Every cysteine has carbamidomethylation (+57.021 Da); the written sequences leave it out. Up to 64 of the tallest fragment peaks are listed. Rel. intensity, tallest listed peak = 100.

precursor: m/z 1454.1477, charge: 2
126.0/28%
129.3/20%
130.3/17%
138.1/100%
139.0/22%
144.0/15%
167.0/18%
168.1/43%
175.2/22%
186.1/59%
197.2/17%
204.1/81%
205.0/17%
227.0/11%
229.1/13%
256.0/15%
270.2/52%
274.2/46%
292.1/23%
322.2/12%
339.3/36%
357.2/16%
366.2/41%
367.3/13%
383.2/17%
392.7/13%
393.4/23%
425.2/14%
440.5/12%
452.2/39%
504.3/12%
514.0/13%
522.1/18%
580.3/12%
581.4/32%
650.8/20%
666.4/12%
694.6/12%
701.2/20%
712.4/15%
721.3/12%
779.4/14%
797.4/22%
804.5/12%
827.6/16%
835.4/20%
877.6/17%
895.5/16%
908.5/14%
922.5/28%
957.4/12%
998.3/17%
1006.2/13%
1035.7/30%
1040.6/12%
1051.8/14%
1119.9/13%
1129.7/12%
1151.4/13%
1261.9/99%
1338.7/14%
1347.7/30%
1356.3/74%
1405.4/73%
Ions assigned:
y1	175.2
y2	322.2
y3	393.4
y7	835.4
y8	922.5
y9	1035.7
y11	1261.9
b2	270.2
b7	895.5
y4-H2O	504.3
b3-H3PO4	339.3
b4-H3PO4	452.2
b5-H3PO4	581.4
b7-H3PO4	797.4
b7-H2O	877.6
a1	129.3
precursor-H3PO4++	1405.4
ID: RLS(ph)LESEGAGEGAAAS(ph)PELSALEEAFR
Confidence: 0.90
Close rivals: RLSLES(ph)EGAGEGAAAS(ph)PELSALEEAFR [0.05]
Too few site-determining ions to place the modification firmly.
Precursor error: +2.5 ppm
Explained intensity: 34%
Order taken from the database: R1-L2, S3-E7, G8-S16, P17-E18, A21-E24

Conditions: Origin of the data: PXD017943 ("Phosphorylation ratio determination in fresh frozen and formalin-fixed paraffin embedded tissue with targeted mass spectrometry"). Species of origin: Homo sapiens. Conditions of this sample: material: fresh frozen brain tissue; clinical group: glioblastoma multiforme. Acquisition instrument: Orbitrap Fusion Lumos. Fragment m/z values are accurate only to about 0.5.